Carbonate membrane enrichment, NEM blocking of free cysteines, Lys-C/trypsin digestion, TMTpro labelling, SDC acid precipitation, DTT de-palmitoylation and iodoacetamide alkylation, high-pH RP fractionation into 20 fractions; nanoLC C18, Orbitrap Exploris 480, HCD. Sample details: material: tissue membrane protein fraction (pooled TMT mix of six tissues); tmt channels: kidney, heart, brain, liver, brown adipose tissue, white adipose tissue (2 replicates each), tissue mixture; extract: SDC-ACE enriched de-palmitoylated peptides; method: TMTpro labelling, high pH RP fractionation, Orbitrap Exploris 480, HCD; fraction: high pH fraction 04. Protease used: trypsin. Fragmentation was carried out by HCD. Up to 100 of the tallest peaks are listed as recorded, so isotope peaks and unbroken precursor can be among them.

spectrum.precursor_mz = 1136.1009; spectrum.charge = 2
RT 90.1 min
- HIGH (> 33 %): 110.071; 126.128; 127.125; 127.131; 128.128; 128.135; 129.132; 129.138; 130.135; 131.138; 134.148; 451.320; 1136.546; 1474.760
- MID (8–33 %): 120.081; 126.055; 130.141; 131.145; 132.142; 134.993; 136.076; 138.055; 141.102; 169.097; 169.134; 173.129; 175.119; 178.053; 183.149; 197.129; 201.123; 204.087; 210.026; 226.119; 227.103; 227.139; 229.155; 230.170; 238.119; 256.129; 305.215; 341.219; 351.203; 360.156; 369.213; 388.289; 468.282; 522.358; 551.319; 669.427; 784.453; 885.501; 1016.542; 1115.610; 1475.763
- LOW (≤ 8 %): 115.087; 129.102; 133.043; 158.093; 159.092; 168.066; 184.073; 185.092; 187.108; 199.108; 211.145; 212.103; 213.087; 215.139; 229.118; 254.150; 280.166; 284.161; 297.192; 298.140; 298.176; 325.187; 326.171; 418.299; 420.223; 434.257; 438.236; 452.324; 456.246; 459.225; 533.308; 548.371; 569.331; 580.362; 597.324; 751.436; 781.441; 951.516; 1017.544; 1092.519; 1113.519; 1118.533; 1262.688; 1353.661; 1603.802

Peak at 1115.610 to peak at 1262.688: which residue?
For a gap of 147.078, the match is phenylalanine (F), with residue mass 147.068.

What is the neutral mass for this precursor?
2270.187 Da, which is the difference m/z − 1.00728 multiplied by 2.

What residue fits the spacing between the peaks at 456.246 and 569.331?
The interval measures 113.085 and matches leucine or isoleucine (L/I), residue mass 113.084.

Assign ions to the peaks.
y1 +K[TMTpro] 451.320; y2 +A 522.358; y3 +F 669.427; y4 +D 784.453; y5 +T 885.501; y6 +M 1016.542; y7 +V 1115.610; y8 +F 1262.688; y10 +PD 1474.760; y11 +E 1603.802; b2 +SL 201.123; b3 +P 298.176; b4 +A 369.213; b5 +S 456.246; b6 +L 569.331; b3-H2O 280.166; b4-H2O 351.203; b5-H2O 438.236; b6-H2O 551.319; a2 173.129; a4 341.219; int(PAS-H2O) 238.119; int(PAS) 256.129; int(VEP) 326.171; int(PDF) 360.156; int(PDFV) 459.225; int(PASLV) 468.282; int(PASLVE) 597.324; imm F 120.081; cleaved tag 305.215; reporter 126.128; reporter 127.125; reporter 127.131; reporter 128.128; reporter 128.135; reporter 129.132; reporter 129.138; reporter 130.135; reporter 130.141; reporter 131.138; reporter 131.145; reporter 132.142; reporter 134.148; y1 isotope 452.324; y6 isotope 1017.544; y10 isotope 1475.763

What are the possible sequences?
SLPASLVEPDFVMTDFAK[TMTpro]
Estimated confidence: 0.99

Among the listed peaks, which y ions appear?
y1, y2, y3, y4, y5, y6, y7, y8, y10 and y11.